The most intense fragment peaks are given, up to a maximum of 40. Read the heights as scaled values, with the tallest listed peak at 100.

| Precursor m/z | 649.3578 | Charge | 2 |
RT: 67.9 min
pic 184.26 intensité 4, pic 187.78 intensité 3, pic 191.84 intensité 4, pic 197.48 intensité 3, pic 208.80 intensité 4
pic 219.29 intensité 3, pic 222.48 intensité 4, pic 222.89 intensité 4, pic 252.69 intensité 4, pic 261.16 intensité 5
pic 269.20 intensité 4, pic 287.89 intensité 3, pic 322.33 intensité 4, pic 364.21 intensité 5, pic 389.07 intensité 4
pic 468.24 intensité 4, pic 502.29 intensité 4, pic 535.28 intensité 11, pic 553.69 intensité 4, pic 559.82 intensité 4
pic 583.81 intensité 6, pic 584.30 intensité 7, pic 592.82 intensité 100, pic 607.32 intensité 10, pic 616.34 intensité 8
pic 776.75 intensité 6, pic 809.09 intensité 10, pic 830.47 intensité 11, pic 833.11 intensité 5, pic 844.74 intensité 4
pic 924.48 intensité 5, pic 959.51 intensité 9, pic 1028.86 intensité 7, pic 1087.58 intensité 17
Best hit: IPQETLNQINK (99%)
Calculated monoisotopic mass: 1296.7038 Da
Bonds covered: 8 of 10
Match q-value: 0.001
Species: Homo sapiens
Precursor neutral mass: 1296.701 Da
Order not fixed by the main ion series: T5-L6, N10-K11
Fragment matches: 261.16 y2, 502.29 y4, 616.34 y5, 830.47 y7, 959.51 y8, 1087.58 y9, 592.82 y10(2+), 468.24 b4, 924.48 b8, 535.28 y9-18(2+), 583.81 y10-18(2+), 584.30 y10-17(2+)

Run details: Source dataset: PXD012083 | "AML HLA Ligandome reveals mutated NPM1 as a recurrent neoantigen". The analysed material came from Homo sapiens. Sample details: material: peripheral blood mononuclear cells; clinical group: acute myeloid leukemia; extract: HLA-bound peptides (immunoprecipitation). The peptides were not produced by a protease digestion step. Fragmentation method: CID.